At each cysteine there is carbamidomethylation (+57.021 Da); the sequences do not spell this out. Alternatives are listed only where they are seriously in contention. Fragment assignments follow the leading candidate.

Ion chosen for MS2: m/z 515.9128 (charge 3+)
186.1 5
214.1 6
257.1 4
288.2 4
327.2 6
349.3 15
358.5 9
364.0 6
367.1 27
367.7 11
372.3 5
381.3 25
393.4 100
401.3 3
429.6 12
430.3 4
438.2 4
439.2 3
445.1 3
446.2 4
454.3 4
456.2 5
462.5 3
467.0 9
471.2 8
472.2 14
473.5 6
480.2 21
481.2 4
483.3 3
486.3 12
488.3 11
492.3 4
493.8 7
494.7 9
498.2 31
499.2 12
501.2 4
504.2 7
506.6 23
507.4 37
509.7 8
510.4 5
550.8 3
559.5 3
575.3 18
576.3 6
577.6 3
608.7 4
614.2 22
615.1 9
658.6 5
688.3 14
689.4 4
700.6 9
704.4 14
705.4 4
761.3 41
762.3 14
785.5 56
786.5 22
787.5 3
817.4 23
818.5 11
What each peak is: y4 (446.2) | y5 (575.3) | y6 (688.3) | y7 (785.5) | y7 2+ (393.4) | y8 2+ (467.0) | b5 (614.2) | b6 (761.3) | b6 2+ (381.3) | b7 2+ (429.6) | b8 2+ (486.3) | b9 2+ (550.8) | b12 2+ (700.6) | y5 isotope (576.3) | b5 isotope (615.1) | y6 isotope (689.4) | b6 isotope (762.3) | y7 isotope (786.5)
Proposed peptides:
1) VHDDM(+15.99)FPLEEVAK, 98%
PTMs: oxidation on M5; Formula: C68H104N16O23S; Mass error: -1.0 ppm; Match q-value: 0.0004; Protein match: Exodeoxyribonuclease III (xthA, P09030); Species: Escherichia coli; Observed mass: 1544.717 Da

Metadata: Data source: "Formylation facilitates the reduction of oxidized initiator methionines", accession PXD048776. Sampled organism(s): Escherichia coli. Conditions of this sample: method: C18 nanoLC, Orbitrap Fusion Lumos, positive mode, DDA CID. Proteolytic enzyme: trypsin. Fragmentation type: CID. Expect fragment mass errors of up to 0.5 m/z.